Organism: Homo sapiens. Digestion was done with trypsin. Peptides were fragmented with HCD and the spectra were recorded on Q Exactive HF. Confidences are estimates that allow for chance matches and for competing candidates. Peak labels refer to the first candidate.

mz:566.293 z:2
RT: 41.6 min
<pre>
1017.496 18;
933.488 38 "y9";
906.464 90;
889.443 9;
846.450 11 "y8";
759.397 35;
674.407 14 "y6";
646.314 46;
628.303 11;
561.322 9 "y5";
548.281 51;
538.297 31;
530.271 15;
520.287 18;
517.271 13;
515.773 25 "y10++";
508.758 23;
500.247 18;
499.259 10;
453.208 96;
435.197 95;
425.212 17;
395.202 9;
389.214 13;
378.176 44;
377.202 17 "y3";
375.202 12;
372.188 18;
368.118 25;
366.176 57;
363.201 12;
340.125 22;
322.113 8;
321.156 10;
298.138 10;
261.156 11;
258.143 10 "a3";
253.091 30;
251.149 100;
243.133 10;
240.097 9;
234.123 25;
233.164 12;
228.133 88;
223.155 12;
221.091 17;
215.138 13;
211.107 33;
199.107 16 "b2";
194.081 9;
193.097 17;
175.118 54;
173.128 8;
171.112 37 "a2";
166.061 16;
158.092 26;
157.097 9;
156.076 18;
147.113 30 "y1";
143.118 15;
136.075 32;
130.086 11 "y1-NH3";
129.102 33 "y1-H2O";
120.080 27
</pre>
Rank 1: TPSGDLAITEK
ID confidence: high
Theoretical neutral mass: 1130.5819 Da; Share of listed intensity explained: 15%; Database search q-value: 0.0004; Protein: Tyrosine-protein kinase ABL2 (ABL2, P42684); Location: 864-874; Taxon: Homo sapiens; Precursor neutral mass: 1130.571 Da; Order not fixed by the main ion series: G4-D5, A7-I8, T9-E10